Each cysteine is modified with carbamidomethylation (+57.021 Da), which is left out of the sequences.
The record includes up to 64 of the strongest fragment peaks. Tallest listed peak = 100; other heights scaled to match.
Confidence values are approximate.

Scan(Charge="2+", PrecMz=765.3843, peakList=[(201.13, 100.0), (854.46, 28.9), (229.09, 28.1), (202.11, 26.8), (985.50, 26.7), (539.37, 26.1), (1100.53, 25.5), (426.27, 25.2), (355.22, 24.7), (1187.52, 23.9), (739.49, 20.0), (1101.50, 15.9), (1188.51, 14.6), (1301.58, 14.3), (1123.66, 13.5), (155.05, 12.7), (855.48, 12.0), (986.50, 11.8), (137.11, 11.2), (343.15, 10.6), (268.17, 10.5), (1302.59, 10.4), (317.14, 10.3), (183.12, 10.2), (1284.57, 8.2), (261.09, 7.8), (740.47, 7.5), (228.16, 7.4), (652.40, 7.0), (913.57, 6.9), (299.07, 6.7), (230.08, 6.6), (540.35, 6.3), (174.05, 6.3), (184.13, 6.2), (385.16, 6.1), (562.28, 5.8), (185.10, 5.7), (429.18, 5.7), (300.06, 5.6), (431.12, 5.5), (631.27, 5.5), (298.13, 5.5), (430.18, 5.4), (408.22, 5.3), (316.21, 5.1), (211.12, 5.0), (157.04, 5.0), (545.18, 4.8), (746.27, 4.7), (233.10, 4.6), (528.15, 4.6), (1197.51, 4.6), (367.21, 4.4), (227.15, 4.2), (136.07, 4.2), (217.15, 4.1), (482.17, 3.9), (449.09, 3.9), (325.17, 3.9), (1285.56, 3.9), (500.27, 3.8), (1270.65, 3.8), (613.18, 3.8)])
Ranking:
#1 DLNSDMDSILASLK(+8.01) - secure, 99%
Error: +0.4 ppm | Explained intensity: 71% | Bonds covered: 12 of 13 | Source protein: Trifunctional enzyme subunit alpha, mitochondrial (HADHA, P40939) | Position in protein: 647-660 | Protein's organism: Homo sapiens | Order taken from the database: D1-L2
Interpreted peaks: y1 (155.05); y2 (268.17); y3 (355.22); y4 (426.27); y5 (539.37); y6 (652.40); y7 (739.49); y8 (854.46); y9 (985.50); y10 (1100.53); y11 (1187.52); y12 (1301.58); b2 (229.09); b3 (343.15); b4 (430.18); b5 (545.18); y1-H2O (137.11); y4-H2O (408.22); y12-NH3 (1284.57); b2-H2O (211.12); b3-H2O (325.17); b5-NH3 (528.15); a2 (201.13); y5 isotope (540.35); y7 isotope (740.47); y8 isotope (855.48); y9 isotope (986.50); y10 isotope (1101.50); y11 isotope (1188.51); y12-NH3 isotope (1285.56); y12 isotope (1302.59)

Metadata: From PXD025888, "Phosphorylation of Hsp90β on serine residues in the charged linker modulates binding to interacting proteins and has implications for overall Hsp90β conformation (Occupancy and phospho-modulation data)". Sample from Homo sapiens. Instrument: Orbitrap Fusion. Fragments were measured at unit resolution, so match them within 0.5 m/z.